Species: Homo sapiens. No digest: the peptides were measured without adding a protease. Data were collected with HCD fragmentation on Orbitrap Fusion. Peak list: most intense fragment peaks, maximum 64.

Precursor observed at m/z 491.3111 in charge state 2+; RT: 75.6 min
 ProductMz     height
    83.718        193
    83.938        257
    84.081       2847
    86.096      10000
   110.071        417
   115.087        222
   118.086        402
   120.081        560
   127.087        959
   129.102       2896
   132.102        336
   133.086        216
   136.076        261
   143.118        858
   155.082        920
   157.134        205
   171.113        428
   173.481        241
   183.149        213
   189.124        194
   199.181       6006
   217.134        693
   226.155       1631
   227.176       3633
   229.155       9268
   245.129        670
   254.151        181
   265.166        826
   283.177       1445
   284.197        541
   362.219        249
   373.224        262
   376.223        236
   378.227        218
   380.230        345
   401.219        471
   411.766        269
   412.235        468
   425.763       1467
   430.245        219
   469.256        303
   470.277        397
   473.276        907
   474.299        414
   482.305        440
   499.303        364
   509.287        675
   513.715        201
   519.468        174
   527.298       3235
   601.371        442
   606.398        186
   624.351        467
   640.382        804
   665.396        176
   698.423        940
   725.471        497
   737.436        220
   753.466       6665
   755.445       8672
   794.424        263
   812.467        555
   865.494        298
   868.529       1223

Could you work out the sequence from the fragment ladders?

The precursor at m/z 491.3111, charge 2+, has a neutral mass of 980.608 Da.

y ions in order from the C-terminus, measured from water plus a proton (19.018):
y1 132.102: +113.084 = L/I
y2 229.155: +97.053 = P
y3 376.223: +147.068 = F
y4 473.276: +97.053 = P
y5 601.371: +128.095 = K
y6 698.423: +97.052 = P
y7 755.445: +57.022 = G
y8 868.529: +113.084 = L/I
The last y ion falls 113.09 short of MH+, which corresponds to L/I

b series, read from the N-terminus, beginning at a proton (1.007):
b2 227.176: +226.169 = a mass that would fit L/I + L/I
b3 284.197: +57.021 = G
b? 606.398: +322.201 = an open gap
b? 753.466: +147.068 = F
Step from the final b ion to the whole peptide (MH+ - H2O): 210.14 = a gap (could be L/I + P, in either order)

LLGPKPFPL, calculated mass 980.606 Da, is the peptide that was matched. The ladders do not distinguish L from I.

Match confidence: 0.99
Fragment assignments:
immonium K-NH3	84.081
immonium L/I	86.096
immonium F	120.081
int. GP-CO	127.087
y1	132.102
int. LG-CO	143.118
int. GP	155.082
int. LG	171.113
a2	199.181
int. PF-CO	217.134
int. PK	226.155
b2	227.176
y2	229.155
int. PF	245.129
int. GPK	283.177
b3	284.197
int. KPF	373.224
y3	376.223
y7++	378.227
int. GPKP	380.230
b8++	425.763
int. PKPF	470.277
y4	473.276
precursor-H2O++	482.305
y5	601.371
b6	606.398
y6	698.423
a7	725.471
b7	753.466
y7	755.445
y8	868.529